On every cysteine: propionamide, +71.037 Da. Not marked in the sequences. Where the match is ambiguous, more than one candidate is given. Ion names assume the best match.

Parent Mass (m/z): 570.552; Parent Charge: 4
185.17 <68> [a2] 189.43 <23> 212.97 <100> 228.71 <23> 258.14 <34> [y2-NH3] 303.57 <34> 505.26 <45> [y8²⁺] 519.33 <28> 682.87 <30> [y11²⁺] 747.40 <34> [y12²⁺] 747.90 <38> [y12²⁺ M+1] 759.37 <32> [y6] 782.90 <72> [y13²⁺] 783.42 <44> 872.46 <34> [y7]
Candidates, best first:
1. LVNTCLAEELLHIHAFEQK (very likely)
Chemical formula: C102H163N27O30S
Backbone bonds with an ion: 6 of 18
Source protein: BolA-like protein 2 (BOLA2B, A0ABI0NYX0)
Organism: Bos taurus

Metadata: Source organism: Bos taurus. Experimental condition: strain: German Holstein; material: kidney cortex and medulla; medium: total mixed ration, 15% crude protein. Proteolysis: trypsin. Instrument | Q Exactive HF.